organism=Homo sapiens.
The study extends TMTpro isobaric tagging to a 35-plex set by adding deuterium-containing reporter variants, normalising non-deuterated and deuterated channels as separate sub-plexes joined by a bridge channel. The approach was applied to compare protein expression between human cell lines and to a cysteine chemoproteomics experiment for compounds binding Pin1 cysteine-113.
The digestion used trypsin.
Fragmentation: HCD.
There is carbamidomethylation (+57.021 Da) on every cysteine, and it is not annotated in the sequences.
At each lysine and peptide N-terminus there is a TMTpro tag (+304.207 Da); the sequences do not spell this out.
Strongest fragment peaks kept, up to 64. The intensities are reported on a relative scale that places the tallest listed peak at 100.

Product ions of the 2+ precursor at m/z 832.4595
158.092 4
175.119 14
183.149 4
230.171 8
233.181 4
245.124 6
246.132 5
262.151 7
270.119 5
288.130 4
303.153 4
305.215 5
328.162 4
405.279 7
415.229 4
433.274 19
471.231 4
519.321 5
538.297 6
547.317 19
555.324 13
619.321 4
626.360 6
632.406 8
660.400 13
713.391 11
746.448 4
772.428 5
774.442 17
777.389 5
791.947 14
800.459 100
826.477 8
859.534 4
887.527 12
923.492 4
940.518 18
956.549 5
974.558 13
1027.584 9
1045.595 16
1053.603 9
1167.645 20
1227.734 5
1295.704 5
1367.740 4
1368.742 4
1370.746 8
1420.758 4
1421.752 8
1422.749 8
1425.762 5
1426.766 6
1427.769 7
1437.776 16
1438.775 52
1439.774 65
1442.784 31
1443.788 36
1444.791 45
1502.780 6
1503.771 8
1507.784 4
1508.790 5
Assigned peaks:
  175.119 y1
  262.151 y2
  619.321 y5
  777.389 y7
  433.274 b1
  547.317 b2
  660.400 b3
  774.442 b4
  887.527 b5
  974.558 b6
  1045.595 b7
  158.092 y1-17
  245.124 y2-17
  555.324 y5-64
  626.360 y6-64
  713.391 y7-64
  826.477 y8-64
  940.518 y9-64
  1053.603 y10-64
  1167.645 y11-64
  956.549 b6-18
  1027.584 b7-18
  405.279 a1
  519.321 a2
  632.406 a3
  746.448 a4
  859.534 a5
  800.459 precursor-64(2+)
  305.215 cleaved tag
Hits: {"QNINLSAPIM[+15.9949]SR": "firm, 99%"}
Chemical formula: C64[13C]7H123N19[15N]2O22S; Calculated mass: 1662.9048 Da; Matched intensity: 48%; Backbone bonds with an ion: 9 of 11; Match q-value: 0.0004; Protein match: DNA replication licensing factor MCM6 (MCM6, Q14566); Neutral mass: 1662.904 Da